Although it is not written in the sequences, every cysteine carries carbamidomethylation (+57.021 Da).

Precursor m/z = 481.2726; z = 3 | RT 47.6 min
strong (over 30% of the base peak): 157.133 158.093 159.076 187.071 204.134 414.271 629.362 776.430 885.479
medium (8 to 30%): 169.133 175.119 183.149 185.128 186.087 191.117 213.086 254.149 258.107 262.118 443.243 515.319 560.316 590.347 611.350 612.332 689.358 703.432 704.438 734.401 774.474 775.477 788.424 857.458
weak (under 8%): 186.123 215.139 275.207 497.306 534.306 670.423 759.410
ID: AIGTLTPVEADAKR
Assignment confidence: fairly high, 90%
PTMs: none
Theoretical neutral mass: 1440.7936 Da
Mass error: +1.6 ppm
Share of listed intensity explained: 28%
Bonds covered: 6 of 13
From protein: Alpha-dehydro-beta-deoxy-D-glucarate aldolase (garL, Q1LMW0)
Species: Cupriavidus metallidurans
Observed mass: 1440.796 Da
Identified fragments:
m/z 157.13: a2
m/z 158.09: y1-17
m/z 175.12: y1
m/z 185.13: b2
m/z 258.11: int ADA
m/z 443.24: y8^2
m/z 560.32: y5
m/z 689.36: y6
m/z 788.42: y7
m/z 885.48: y8

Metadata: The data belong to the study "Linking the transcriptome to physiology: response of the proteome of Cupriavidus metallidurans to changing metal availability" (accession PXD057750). The origin of the sample is Cupriavidus metallidurans CH34. Proteins were cut into peptides with trypsin. Acquisition: HCD on Orbitrap Exploris 480.